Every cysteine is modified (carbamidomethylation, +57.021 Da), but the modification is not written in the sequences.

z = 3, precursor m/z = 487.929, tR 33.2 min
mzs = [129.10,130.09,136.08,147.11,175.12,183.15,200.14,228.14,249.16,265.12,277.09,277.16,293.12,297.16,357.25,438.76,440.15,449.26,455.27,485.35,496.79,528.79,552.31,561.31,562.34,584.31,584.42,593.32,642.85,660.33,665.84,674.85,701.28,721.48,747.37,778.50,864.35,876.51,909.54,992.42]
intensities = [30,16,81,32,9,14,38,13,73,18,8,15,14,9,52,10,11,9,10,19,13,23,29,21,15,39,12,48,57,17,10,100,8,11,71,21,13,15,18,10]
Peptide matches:
  IYEM(ox)MGHVKPIK - confident
Formula: C66H108N16O17S2; Calculated mass: 1460.7520 Da; Bonds covered: 10 of 11; Protein: UDP-GalNAc:beta-1,3-N-acetylgalactosaminyltransferase 1 (B3GALNT1, O75752); Measured neutral mass: 1460.765 Da
Interpreted peaks: y1-H2O 129.10; y1-NH3 130.09; imm Y 136.08; y1 147.11; a2 249.16; YE-CO internal 265.12; EM(ox) internal 277.09; b2 277.16; YE internal 293.12; y3 357.25; YEM(ox) internal 440.15; y8++ 455.27; y4 485.35; y9-CH4SO++ 496.79; y9++ 528.79; y10-CH4SO++ 561.31; y10-H2O++ 584.31; y5 584.42; y10++ 593.32; y11-CH4SO++ 642.85; y11-H2O++ 665.84; y11++ 674.85; y6 721.48; y7 778.50; y8 909.54

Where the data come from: Biological source: Homo sapiens. The enzyme used for digestion was trypsin. Note that fragmentation was by HCD.